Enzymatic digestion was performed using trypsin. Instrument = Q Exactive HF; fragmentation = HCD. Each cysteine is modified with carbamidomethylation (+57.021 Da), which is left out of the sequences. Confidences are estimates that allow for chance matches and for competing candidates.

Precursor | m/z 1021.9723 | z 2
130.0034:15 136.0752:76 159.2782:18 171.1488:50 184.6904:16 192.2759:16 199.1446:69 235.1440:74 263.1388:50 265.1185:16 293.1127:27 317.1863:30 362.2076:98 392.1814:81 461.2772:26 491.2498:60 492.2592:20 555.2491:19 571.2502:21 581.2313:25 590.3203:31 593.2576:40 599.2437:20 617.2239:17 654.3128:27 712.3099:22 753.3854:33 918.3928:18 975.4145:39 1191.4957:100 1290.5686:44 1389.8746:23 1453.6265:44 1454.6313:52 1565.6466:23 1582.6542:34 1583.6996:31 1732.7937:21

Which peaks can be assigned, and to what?
m/z 593.2576: y5
m/z 918.3928: y8 +TSH
m/z 975.4145: y9 +G
m/z 1191.4957: y11 +SE
m/z 1290.5686: y12 +V
m/z 1453.6265: y13 +Y
m/z 1582.6542: y14 +E
m/z 199.1446: b2 +VV
m/z 362.2076: b3 +Y
m/z 461.2772: b4 +V
m/z 590.3203: b5 +E
m/z 753.3854: b6 +Y
m/z 712.3099: y6-18
m/z 1565.6466: y14-17
m/z 171.1488: a2
m/z 235.1440: internal-VY-28
m/z 263.1388: internal-VY
m/z 265.1185: internal-EY-28
m/z 293.1127: internal-EY
m/z 392.1814: internal-YVE
m/z 491.2498: internal-VYVE
m/z 555.2491: internal-YVEY
m/z 136.0752: Y immonium
m/z 1454.6313: y13 M+1

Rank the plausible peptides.
VVYVEYVSEGTSHPNYEA - very high

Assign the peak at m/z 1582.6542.
The ion y14 gives the peak at m/z 1582.6542; it corresponds to the last 14 residues (EYVSEGTSHPNYEA), charge 1+.

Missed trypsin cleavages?
No.